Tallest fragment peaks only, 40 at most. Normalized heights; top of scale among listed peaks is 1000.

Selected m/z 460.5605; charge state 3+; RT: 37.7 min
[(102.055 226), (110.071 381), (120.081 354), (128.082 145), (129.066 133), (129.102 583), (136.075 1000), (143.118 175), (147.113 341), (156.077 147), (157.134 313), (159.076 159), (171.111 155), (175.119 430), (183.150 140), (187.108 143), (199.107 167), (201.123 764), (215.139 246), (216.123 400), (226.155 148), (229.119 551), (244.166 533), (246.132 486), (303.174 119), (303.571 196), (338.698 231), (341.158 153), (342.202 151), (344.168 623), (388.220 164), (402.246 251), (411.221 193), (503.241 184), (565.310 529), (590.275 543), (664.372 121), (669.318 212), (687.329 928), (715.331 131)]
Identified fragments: 147.113: y1 +K, 244.166: y2 +P, 388.220: y4 +GS, 503.241: y5 +D, 590.275: y6 +S, 687.329: y7 +P, 344.168: y7++, 229.119: b2 +VE, 342.202: b3 +I, 129.102: y1-H2O, 226.155: y2-H2O, 669.318: y7-H2O, 411.221: b4-H2O, 201.123: a2, 171.111: int. TP-CO, 199.107: int. TP, 102.055: imm(E), 136.075: imm(Y)
ID: VEISYTPSDGSPK
P(correct): 0.99
Chemical formula: C60H94N14O23
Calculated mass: 1378.6616 Da
Explained intensity: 58%
Bonds covered: 8 of 12
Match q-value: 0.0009
Protein: Isocitrate dehydrogenase [NADP] cytoplasmic (IDH1, Q9XSG3)
Residues: 152-164
Protein's organism: Bos taurus
Order taken from the database: V1-E2, S4-T6, G10-S11

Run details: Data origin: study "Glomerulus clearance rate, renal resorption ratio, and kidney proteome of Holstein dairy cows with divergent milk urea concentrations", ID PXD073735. The sample was obtained from Bos taurus. Experimental condition: strain: German Holstein; material: kidney cortex and medulla; medium: total mixed ration, 15% crude protein. Enzyme used for proteolysis: trypsin. MS used: Q Exactive HF.